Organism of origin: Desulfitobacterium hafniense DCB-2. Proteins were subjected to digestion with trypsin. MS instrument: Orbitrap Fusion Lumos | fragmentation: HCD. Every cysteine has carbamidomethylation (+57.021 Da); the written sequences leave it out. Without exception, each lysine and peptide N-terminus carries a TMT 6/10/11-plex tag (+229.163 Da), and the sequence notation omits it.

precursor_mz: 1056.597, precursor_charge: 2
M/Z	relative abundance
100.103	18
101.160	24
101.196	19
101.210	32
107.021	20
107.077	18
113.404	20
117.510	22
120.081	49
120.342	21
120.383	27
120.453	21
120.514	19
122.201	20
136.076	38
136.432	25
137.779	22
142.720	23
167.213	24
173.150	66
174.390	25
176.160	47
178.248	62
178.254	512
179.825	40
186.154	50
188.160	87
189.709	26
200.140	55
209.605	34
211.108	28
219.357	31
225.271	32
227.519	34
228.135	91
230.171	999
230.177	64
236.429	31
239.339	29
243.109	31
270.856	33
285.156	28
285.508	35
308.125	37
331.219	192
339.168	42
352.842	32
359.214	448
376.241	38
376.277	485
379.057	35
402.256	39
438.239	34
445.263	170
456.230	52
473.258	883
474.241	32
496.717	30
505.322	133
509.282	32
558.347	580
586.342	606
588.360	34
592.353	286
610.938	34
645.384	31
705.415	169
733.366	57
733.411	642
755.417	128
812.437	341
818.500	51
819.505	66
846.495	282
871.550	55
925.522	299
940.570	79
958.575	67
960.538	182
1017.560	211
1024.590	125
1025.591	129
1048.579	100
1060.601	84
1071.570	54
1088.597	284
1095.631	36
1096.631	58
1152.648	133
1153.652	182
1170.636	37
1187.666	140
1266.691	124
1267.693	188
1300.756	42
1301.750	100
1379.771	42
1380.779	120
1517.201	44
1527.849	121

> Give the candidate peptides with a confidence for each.
ENIFLNGAVLGYSEK - 0.99

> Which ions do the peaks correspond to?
{"imm(F)": 120.081, "imm(Y)": 136.076, "int NI-CO": 200.140, "int NI": 228.135, "cleaved tag": 230.171, "int NGA": 243.109, "int LNG": 285.156, "int GYS": 308.125, "a1+": 331.219, "b1+": 359.214, "y1+": 376.277, "a2+": 445.263, "b2-NH3+": 456.230, "b2+": 473.258, "y2+": 505.322, "a3+": 558.347, "b3+": 586.342, "y3+": 592.353, "a4+": 705.415, "b4+": 733.411, "y4+": 755.417, "y5+": 812.437, "a5+": 818.500, "b5+": 846.495, "y6+": 925.522, "b6+": 960.538, "b7+": 1017.560, "y7+": 1024.590, "y7+ 13C": 1025.591, "a8+": 1060.601, "b8-NH3+": 1071.570, "b8+": 1088.597, "y8+": 1095.631, "y9+": 1152.648, "y9+ 13C": 1153.652, "b9-NH3+": 1170.636, "b9+": 1187.666, "y10+": 1266.691, "y10+ 13C": 1267.693, "b10+": 1300.756, "y11+": 1379.771}

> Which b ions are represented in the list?
b1, b2, b3, b4, b5, b6, b7, b8, b9 and b10.